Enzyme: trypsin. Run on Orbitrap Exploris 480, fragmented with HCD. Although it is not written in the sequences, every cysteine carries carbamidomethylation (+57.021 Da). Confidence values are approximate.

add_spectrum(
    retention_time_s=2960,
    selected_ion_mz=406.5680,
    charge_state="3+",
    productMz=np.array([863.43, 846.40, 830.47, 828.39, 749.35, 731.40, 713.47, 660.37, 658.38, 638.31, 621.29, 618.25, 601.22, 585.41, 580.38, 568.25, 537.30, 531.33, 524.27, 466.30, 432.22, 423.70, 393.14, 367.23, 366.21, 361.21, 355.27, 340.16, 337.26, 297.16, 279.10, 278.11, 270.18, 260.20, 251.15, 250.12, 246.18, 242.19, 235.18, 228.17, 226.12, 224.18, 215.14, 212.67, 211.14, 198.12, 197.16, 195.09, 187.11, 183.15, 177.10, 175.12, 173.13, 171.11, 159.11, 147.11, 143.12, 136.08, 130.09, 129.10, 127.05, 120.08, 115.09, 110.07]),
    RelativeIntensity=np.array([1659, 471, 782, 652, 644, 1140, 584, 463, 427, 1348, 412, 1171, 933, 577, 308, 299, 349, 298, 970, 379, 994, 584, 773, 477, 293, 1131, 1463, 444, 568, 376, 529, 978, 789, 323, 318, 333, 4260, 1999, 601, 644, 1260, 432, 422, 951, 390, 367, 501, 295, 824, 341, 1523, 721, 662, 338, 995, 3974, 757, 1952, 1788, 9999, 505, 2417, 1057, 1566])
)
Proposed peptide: LKLPQNYDVK (almost certain, 99%)
Mods: none; Elemental formula: C56H92N14O16; Share of listed intensity explained: 58%; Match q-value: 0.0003; Measured neutral mass: 1216.682 Da; Order taken from the database: L1-K2, P4-Q5
Peak labels: 129.10 = y1-H2O | 130.09 = y1-NH3 | 136.08 = Imm-Y | 147.11 = y1 | 224.18 = b2-H2O | 228.17 = y2-H2O | 242.19 = b2 | 246.18 = y2 | 337.26 = b3-H2O | 340.16 = int PQN | 355.27 = b3 | 361.21 = y3 | 393.14 = int NYD | 423.70 = y7-NH3(2+) | 432.22 = y7(2+) | 524.27 = y4 | 580.38 = b5 | 618.25 = int PQNYD | 621.29 = y5-NH3 | 638.31 = y5 | 749.35 = y6-NH3 | 846.40 = y7-NH3 | 863.43 = y7
Probably mixed in: GFSVVAEEVRK, 3+, precursor 407.56. Ions: 531.33 = y4 | 660.37 = y5 | 731.40 = y6 | 830.47 = y7